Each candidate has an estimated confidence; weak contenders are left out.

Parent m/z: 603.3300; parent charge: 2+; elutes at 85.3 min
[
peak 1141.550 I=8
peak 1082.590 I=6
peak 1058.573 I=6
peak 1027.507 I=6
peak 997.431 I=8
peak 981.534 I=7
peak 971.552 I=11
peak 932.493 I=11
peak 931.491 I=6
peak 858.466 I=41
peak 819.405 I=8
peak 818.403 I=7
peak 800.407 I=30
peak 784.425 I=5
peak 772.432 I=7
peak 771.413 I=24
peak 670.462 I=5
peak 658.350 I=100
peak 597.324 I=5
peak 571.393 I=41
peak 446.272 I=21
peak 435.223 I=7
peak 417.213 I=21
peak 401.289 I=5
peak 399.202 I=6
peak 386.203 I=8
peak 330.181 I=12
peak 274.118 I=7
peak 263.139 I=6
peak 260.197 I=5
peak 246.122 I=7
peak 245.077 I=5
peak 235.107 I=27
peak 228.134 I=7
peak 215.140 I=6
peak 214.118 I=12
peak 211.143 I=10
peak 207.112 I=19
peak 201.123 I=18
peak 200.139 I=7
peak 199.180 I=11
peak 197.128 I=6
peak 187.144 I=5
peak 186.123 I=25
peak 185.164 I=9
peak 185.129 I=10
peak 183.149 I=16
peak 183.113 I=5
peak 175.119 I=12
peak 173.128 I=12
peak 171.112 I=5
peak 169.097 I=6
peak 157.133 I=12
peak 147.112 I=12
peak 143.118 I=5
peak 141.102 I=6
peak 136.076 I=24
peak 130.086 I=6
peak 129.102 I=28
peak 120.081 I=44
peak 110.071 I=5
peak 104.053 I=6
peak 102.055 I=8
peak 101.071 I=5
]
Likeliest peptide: FSISIPDGITR, 0.99
Mods: none
Formula: C54H88N14O17
Calculated monoisotopic mass: 1204.6452 Da
Precursor error: +0.2 ppm
Matched intensity: 38%
Precursor neutral mass: 1204.645 Da
Ion assignments: 175.119 y1; 446.272 y4; 658.350 y6; 858.466 y8; 971.552 y9; 1058.573 y10; 235.107 b2; 435.223 b4; 330.181 b3-H2O; 417.213 b4-H2O; 207.112 a2; 120.081 imm. F

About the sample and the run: Protein cleavage by trypsin. Fragmentation was carried out by HCD, with Orbitrap Exploris 480 as the instrument.